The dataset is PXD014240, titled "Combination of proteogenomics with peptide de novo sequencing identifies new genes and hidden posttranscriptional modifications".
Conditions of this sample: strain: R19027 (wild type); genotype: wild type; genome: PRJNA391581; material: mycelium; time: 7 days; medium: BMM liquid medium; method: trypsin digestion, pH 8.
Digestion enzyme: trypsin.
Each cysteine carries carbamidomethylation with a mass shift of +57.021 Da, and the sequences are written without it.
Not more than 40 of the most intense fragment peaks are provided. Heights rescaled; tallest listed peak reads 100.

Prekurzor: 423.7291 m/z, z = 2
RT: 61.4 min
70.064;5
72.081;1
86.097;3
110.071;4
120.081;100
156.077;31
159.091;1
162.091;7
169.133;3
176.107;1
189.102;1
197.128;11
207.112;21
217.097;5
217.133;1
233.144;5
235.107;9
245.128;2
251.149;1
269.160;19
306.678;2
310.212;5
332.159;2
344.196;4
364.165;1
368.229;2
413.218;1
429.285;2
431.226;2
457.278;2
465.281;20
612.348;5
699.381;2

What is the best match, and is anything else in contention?
FSFPVIH (confidence 99%)

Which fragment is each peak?
| m/z | ion |
|---|---|
| 156.077 | y1+ |
| 269.160 | y2+ |
| 368.229 | y3+ |
| 465.281 | y4+ |
| 233.144 | y4++ |
| 612.348 | y5+ |
| 306.678 | y5++ |
| 699.381 | y6+ |
| 235.107 | b2+ |
| 251.149 | y2-H2O+ |
| 217.097 | b2-H2O+ |
| 364.165 | b3-H2O+ |
| 207.112 | a2+ |
| 169.133 | internal PV-CO |
| 197.128 | internal PV |
| 217.133 | internal FP-CO |
| 245.128 | internal FP |
| 310.212 | internal PVI |
| 332.159 | internal SFP |
| 344.196 | internal FPV |
| 431.226 | internal SFPV |
| 457.278 | internal FPVI |
| 70.064 | immonium P |
| 72.081 | immonium V |
| 86.097 | immonium L/I |
| 110.071 | immonium H |
| 120.081 | immonium F |

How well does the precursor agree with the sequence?
The calculated m/z comes out at 423.7291, for an error of +0.1 ppm.

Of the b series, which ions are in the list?
b2.